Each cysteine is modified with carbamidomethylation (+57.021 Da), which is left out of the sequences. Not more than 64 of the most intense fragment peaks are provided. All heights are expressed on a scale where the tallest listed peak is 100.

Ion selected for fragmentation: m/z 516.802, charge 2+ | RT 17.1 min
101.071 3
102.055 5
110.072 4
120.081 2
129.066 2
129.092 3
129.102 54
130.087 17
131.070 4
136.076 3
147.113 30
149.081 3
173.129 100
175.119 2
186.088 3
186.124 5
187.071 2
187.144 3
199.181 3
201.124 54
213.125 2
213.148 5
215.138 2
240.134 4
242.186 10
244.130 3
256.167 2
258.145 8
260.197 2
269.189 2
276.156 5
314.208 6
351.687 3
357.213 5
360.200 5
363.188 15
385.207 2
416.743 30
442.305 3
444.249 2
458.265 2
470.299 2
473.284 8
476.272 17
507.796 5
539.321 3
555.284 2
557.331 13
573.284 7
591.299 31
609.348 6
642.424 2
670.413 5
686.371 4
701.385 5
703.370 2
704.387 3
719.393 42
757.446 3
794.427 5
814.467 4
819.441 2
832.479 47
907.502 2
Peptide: SLLKDISQ(deam)K
Certainty: 0.99
Modifications: deamidation on Q8 | Elemental formula: C45H81N11O16 | Bonds covered: 8 of 8 | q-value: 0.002 | From protein: Laminin subunit beta-1 (LAMB1, P07942) | Protein's organism: Homo sapiens | Precursor neutral mass: 1031.589 Da | Order taken from the database: none
What each peak is: 147.113 -> y1, 276.156 -> y2, 363.188 -> y3, 476.272 -> y4, 591.299 -> y5, 719.393 -> y6, 360.200 -> y6²⁺, 832.479 -> y7, 416.743 -> y7²⁺, 473.284 -> y8²⁺, 201.124 -> b2, 314.208 -> b3, 442.305 -> b4, 557.331 -> b5, 670.413 -> b6, 757.446 -> b7, 129.102 -> y1-H2O, 130.087 -> y1-NH3, 258.145 -> y2-H2O, 458.265 -> y4-H2O, 573.284 -> y5-H2O, 701.385 -> y6-H2O, 351.687 -> y6-NH3²⁺, 814.467 -> y7-H2O, 539.321 -> b5-H2O, 173.129 -> a2, 642.424 -> a6, 507.796 -> parent-H2O²⁺, 242.186 -> internal-LK, 244.130 -> internal-KD, 357.213 -> internal-LKD, 444.249 -> internal-KDIS, 470.299 -> internal-LLKD

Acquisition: The origin of the sample is Homo sapiens. Recorded for this sample: treatment: anti-DDX4 immunoprecipitation; extract: immunoprecipitate. Protein digestion was performed with trypsin. Fragmentation: HCD; instrument: LTQ Orbitrap Elite.